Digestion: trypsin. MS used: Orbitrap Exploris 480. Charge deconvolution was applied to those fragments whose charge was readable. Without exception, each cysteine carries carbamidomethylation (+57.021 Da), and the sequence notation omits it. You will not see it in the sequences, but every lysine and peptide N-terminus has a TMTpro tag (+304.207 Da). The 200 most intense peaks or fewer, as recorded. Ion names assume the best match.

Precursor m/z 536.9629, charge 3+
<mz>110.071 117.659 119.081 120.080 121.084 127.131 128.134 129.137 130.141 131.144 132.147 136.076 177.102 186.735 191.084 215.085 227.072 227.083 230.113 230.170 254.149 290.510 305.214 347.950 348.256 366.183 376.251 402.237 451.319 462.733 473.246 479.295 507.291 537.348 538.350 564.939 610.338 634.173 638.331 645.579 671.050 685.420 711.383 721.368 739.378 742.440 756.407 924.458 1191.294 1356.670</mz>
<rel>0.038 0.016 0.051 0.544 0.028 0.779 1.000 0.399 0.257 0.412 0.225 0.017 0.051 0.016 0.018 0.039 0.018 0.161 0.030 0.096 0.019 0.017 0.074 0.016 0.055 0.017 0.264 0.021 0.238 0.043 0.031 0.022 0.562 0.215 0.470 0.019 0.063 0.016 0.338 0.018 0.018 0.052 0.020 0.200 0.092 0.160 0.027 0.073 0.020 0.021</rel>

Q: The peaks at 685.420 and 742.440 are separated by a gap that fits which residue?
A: For a gap of 57.020, the match is glycine (G), with residue mass 57.021.

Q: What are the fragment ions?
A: y1 451.319; y3 685.420; y4 742.440; b1 376.251; b2 507.291; b3 638.331; b4 739.378; b6 924.458; b4-H2O 721.368; a1 348.256; a2 479.295; a3 610.338; a4 711.383; internal TQ 230.113; imm(F) 120.080; intact tag 305.214; reporter 127.131; reporter 128.134; reporter 129.137; reporter 130.141; reporter 131.144; reporter 132.147; imm(F) 13C 121.084

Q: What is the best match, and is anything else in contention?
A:
1) AMMTQGFSK: very strong, 99%